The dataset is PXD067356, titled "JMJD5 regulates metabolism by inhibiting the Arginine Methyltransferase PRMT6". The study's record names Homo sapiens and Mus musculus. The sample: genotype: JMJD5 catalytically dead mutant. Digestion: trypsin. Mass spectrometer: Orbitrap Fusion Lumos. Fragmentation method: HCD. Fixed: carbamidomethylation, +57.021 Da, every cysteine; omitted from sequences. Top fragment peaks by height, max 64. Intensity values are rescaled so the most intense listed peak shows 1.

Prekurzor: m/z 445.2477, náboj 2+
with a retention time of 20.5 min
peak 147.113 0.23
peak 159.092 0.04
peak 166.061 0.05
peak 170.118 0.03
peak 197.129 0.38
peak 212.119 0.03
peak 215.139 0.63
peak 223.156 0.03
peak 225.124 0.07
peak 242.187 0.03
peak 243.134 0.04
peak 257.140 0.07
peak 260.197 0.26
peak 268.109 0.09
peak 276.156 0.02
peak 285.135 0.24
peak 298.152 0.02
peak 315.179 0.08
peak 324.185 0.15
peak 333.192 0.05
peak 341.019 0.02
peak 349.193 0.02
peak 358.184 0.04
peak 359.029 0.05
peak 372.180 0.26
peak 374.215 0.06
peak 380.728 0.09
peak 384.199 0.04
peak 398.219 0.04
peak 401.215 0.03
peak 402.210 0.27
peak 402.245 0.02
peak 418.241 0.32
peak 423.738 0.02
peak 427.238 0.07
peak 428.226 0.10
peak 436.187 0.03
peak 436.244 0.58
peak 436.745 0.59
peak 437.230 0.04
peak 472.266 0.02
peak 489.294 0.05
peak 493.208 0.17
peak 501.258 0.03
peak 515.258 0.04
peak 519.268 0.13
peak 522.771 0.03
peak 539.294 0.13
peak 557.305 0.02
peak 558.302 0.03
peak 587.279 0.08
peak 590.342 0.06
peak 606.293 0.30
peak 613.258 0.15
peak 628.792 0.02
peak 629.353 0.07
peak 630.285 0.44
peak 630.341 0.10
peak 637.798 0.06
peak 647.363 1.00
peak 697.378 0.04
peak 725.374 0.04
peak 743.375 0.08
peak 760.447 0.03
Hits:
1) EIGTRWK: 99%
Mods: none; Chemical formula: C40H64N12O11; Matched intensity: 49%; Cleavages seen: 6 of 6; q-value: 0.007; Precursor neutral mass: 888.481 Da; Order not fixed by the main ion series: none
Peak labels: y1 (147.113), imm. W (159.092), a2 (215.139), b2-H2O (225.124), b2 (243.134), y5-H2O^2 (315.179), y5^2 (324.185), y2 (333.192), y6^2 (380.728), prec-H2O^2 (436.244), prec-H2O^2+i (436.745), y3-NH3 (472.266), y3 (489.294), int(GTRW) (501.258), b5-H2O (539.294), b5 (557.305), y4 (590.342), y5-H2O (629.353), y5-NH3 (630.341), y5 (647.363), b6-H2O (725.374), y6 (760.447)
Likely co-fragmented peptide: FHIGCEK/2 at m/z 445.71, with y2 (276.156), b2 (285.135), b3 (398.219), y3 (436.187), y4 (493.208), y5 (606.293)